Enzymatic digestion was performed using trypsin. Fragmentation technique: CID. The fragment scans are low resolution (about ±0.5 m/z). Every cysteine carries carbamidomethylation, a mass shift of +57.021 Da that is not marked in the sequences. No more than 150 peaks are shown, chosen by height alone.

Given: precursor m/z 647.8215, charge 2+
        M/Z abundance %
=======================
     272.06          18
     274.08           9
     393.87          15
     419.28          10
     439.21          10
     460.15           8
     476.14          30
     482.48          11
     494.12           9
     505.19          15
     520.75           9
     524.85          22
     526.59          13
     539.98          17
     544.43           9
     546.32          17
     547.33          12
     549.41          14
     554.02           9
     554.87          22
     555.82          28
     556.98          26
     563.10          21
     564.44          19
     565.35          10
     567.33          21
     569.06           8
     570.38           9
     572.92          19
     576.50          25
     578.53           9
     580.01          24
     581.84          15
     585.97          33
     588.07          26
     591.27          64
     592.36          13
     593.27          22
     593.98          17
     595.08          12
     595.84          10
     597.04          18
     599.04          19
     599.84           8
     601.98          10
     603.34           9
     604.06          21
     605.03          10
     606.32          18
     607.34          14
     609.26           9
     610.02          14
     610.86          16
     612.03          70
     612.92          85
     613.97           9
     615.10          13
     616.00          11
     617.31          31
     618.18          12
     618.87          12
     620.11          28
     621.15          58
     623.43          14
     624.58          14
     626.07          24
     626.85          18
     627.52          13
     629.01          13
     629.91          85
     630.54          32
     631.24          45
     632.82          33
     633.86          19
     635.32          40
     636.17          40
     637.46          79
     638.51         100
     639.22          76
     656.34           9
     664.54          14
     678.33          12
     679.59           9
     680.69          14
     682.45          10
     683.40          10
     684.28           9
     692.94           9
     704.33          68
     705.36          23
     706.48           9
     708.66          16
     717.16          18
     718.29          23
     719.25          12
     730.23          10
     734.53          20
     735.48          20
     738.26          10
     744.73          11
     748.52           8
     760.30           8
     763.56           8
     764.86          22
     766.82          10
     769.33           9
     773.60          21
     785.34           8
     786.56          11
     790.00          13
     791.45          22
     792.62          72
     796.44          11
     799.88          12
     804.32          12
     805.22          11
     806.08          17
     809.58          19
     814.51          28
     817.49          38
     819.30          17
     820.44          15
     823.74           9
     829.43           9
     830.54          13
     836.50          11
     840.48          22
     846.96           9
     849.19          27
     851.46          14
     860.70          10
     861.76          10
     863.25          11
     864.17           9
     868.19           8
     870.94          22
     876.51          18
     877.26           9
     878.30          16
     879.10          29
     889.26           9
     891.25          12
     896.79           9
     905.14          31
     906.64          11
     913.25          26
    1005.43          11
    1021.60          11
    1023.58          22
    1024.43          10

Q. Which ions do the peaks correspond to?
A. 272.06: y2, 419.28: y3, 476.14: y4, 704.33: y6, 817.49: y7, 1021.60: y9, 274.08: b3, 819.30: b8, 460.15: b5-H2O, 1005.43: b10-H2O, 591.27: y5 or b6, 638.51: precursor-H2O++, 705.36: y6 13C

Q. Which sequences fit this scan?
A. GESGFILDGFPR
Confidence in the match: 0.99
Alternatives: none found

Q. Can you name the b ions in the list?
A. b3 and b8.